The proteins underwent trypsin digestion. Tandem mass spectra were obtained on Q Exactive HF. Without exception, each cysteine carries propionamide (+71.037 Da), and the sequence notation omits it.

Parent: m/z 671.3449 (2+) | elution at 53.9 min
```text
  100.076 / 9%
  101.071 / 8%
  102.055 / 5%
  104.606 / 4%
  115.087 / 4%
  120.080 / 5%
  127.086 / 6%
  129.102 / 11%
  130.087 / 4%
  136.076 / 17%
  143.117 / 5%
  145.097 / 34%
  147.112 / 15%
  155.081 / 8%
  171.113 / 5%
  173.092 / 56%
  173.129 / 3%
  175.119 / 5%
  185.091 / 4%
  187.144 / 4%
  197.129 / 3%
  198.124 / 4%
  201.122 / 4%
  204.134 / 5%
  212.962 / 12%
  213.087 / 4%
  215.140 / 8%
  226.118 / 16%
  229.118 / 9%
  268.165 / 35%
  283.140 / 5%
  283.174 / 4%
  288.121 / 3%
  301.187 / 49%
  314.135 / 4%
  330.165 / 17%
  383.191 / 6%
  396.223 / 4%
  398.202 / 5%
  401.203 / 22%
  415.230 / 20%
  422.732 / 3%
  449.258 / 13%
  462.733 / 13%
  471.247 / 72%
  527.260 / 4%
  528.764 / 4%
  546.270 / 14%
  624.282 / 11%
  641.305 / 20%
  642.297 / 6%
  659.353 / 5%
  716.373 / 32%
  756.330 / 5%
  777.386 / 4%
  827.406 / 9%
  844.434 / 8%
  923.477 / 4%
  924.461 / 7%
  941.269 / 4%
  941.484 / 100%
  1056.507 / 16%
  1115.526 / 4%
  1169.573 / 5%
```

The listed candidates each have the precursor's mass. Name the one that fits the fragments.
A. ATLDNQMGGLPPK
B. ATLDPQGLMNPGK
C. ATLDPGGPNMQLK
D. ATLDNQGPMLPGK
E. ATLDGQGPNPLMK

Candidate B, ATLDPQGLMNPGK. b and y ions matched to peaks: 7 for A, 14 for B, 8 for C, 9 for D and 7 for E.

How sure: 99%
Peak labels: y9+ = 941.48, y9++ = 471.25, b2+ = 173.09, y3+ = 301.19, b3-H2O+ = 268.17, a2+ = 145.10, y7+ = 716.37, b4+ = 401.20, int PQGLMN = 641.31, y4+ = 415.23, int TLD = 330.17, y10+ = 1056.51, int PQ = 226.12, y1+ = 147.11, y5+ = 546.27, y9-NH3++ = 462.73, y1-H2O+ = 129.10, int LD = 229.12, y8-NH3+ = 827.41, b2-H2O+ = 155.08, int TL = 215.14, y8+ = 844.43, imm(Q) = 101.07, y9-NH3+ = 924.46, b4-H2O+ = 383.19, y2+ = 204.13, y6+ = 659.35, int GL = 171.11, int PQG = 283.14, y4-NH3+ = 398.20, int GL-CO = 143.12, int PQGL = 396.22, y10++ = 528.76, int PQ-CO = 198.12, int TL-CO = 187.14, int DP-CO = 185.09, int DP = 213.09, int LD-CO = 201.12, int PQGLM = 527.26, y1-NH3+ = 130.09, y3-H2O+ = 283.17, int TL-H2O = 197.13